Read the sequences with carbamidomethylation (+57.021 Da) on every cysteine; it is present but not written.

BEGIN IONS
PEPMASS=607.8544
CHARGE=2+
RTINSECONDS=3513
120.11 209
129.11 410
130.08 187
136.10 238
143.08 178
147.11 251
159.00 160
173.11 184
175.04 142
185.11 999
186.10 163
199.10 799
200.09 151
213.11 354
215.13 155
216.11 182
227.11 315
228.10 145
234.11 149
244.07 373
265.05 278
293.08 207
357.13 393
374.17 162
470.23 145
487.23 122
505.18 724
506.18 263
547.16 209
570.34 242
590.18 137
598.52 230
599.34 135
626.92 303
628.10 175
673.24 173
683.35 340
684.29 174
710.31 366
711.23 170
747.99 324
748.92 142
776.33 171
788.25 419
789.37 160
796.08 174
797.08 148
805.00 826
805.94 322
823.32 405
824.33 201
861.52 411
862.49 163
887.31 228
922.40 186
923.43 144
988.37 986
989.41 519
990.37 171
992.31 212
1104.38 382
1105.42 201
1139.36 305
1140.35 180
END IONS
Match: IITVDQGDILK, 0.99
Modifications: none | Calculated monoisotopic mass: 1213.6918 Da | Precursor mass error: +2.0 ppm | Matched intensity: 24% | Cleavages seen: 5 of 10 | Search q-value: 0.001 | Observed mass: 1213.694 Da
Assignments:
988.37: y9
199.10: a2
989.41: y9 iso1
788.25: y7
129.11: y1-18
227.11: b2
147.11: y1
887.31: y8
673.24: y6
789.37: y7 iso1
470.23: y4-18

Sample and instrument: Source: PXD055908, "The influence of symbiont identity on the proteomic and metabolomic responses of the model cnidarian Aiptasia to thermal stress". Derived from Exaiptasia diaphana. Digestion of the proteins employed trypsin. Instrument: Orbitrap Fusion Lumos, HCD. Low-resolution MS/MS; allow 0.5 m/z on fragment masses.